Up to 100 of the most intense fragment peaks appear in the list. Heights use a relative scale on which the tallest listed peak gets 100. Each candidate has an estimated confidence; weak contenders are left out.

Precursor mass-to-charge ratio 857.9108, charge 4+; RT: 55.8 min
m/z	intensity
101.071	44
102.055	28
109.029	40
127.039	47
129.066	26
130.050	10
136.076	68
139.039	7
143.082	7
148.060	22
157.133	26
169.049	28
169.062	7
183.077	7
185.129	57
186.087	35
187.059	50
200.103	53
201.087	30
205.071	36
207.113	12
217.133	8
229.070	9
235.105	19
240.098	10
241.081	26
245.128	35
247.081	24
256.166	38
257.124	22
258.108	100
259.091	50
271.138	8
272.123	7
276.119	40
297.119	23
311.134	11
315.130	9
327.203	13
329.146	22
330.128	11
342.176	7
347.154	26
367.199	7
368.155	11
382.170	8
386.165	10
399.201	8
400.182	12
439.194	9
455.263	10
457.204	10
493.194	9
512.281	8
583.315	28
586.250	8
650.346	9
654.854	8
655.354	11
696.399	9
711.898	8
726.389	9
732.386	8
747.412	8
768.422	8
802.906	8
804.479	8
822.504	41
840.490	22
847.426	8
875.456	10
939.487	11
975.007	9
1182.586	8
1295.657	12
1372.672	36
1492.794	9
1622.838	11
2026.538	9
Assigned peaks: {"y1": 148.06, "y2": 276.12, "y3": 347.15, "b2": 185.13, "b3": 256.17, "b4": 327.20, "b5": 455.26, "b6": 583.32, "b7": 696.40, "b12^2": 654.85, "b14": 1492.79, "b16^2": 875.46, "b17^2": 939.49, "b18^2": 975.01, "y1-H2O": 130.05, "y2-H2O": 258.11, "y2-NH3": 259.09, "y3-H2O": 329.15, "y3-NH3": 330.13, "y4-NH3": 493.19, "a2": 157.13, "internal-GAG": 186.09, "internal-AGA": 200.10, "internal-GAGA": 257.12, "internal-AAQ": 271.14, "internal-AAE": 272.12, "internal-EGQ-H2O": 297.12, "internal-EGQ": 315.13, "internal-EQQ-H2O": 368.16, "internal-EQQ": 386.17, "internal-QAAE": 400.18, "internal-AEQQ": 457.20, "imm Q": 101.07, "imm E": 102.06, "imm Y": 136.08, "b12^2 13C": 655.35}
Potential peptides: {"ALAAQQLAEQQRLAEQQAAEGQEGAGAEAYAQE": 0.90}
Modified residues: none
Formula: C142H226N44O55
Theoretical neutral mass: 3427.6240 Da
Mass error: -2.9 ppm
Share of listed intensity explained: 55%
Cleavages seen: 14 of 32
Protein match: 40S ribosomal protein S3 (AFUA_1G05630, Q4WJK8)

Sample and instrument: The study profiles surface-exposed and secreted proteins of allergenic fungal conidia by trypsin shaving, comparing the Aspergillus fumigatus surface proteome across growth temperatures and germination stages, and extends the comparison to Alternaria alternata, Penicillium rubens and Cladosporium herbarum. For digestion, trypsin was used. Data were collected on Q Exactive.